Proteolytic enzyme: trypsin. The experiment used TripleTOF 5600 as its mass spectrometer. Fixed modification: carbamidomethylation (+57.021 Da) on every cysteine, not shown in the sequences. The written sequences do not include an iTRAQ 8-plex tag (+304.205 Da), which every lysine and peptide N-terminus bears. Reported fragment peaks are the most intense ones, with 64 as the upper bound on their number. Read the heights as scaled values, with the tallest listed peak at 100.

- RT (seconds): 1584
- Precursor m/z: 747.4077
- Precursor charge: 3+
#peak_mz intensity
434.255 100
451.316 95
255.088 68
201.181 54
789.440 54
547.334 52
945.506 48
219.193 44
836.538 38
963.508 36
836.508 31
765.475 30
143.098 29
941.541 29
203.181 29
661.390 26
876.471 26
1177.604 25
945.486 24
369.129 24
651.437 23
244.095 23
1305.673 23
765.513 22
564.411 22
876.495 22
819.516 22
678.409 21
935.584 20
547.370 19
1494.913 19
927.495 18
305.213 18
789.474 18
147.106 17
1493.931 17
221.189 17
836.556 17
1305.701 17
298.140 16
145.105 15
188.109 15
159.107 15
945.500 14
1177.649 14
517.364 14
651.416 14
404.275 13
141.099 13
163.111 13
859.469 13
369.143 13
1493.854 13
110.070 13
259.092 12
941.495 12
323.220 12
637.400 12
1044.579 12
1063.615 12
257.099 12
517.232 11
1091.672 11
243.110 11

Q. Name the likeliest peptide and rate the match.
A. EINQSSVDQVANSLK (99%)

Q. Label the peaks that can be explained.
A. {"b1": 434.255, "y1": 451.316, "b4": 789.440, "b2": 547.334, "b6": 963.508, "y5": 836.508, "y4": 765.475, "b3": 661.390, "b5": 876.471, "b8": 1177.604, "y3": 651.437, "b9": 1305.673, "y2": 564.411, "y6": 935.584, "y2-NH3": 547.370, "whole tag": 305.213, "b6-H2O": 945.500, "b7-H2O": 1044.579}

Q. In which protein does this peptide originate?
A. Protein SIEVE ELEMENT OCCLUSION B (Ahy_B09g097957, A0A444XQB3), residues 133 to 147 (other genes whose proteins hold it: 1).

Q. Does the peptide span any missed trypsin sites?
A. None.

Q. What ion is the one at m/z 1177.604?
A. The peak at m/z 1177.604 is the ion b8, which here means the first 8 residues (EINQSSVD), charge 1+.